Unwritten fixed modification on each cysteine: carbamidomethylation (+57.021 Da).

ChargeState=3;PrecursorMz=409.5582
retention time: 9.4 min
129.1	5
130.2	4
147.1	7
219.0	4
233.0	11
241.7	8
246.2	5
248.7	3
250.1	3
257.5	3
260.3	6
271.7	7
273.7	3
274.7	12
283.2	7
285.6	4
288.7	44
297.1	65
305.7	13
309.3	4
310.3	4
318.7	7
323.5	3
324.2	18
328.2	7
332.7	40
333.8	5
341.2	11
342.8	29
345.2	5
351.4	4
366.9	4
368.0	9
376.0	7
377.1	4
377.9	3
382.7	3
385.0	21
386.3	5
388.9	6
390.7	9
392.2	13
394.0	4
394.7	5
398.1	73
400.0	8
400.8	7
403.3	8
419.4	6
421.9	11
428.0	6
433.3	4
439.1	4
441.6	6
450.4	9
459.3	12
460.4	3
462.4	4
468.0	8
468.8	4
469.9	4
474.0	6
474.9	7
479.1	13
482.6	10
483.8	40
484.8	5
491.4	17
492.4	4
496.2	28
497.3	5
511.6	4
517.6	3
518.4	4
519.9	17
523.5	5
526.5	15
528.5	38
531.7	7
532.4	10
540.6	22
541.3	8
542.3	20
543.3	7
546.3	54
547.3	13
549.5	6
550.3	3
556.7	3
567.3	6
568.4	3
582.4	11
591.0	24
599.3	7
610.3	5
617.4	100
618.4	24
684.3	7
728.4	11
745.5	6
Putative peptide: GNRGPQASNVVK
Match confidence: firm
Molecular formula: C50H87N19O17
Theoretical neutral mass: 1225.6527 Da
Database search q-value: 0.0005
Protein: Cold shock protein CspD (cspD, P51777)
Location: 54-65
Neutral mass: 1225.653 Da
Stretches of unproven order: none
Marked peaks:
147.1: y1
246.2: y2
305.7: b6(2+)
341.2: b7(2+)
345.2: y3
390.7: y11(3+)
421.9: y8(2+)
450.4: y9(2+)
459.3: y4
460.4: y4+i
491.4: b10(2+)
528.5: y10(2+)
546.3: y5
547.3: y5+i
610.3: b6
617.4: y6
618.4: y6+i
745.5: y7

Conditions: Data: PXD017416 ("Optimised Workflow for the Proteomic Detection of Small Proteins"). The sample was prepared from Bacillus subtilis subsp. subtilis str. 168. The sample: strain: 168 trp+; material: cells (intracellular proteins); extract: Lys-C digest; method: LTQ Orbitrap Elite, CID. Fragmentation by CID. MS2 resolution: low (0.5 m/z tolerance).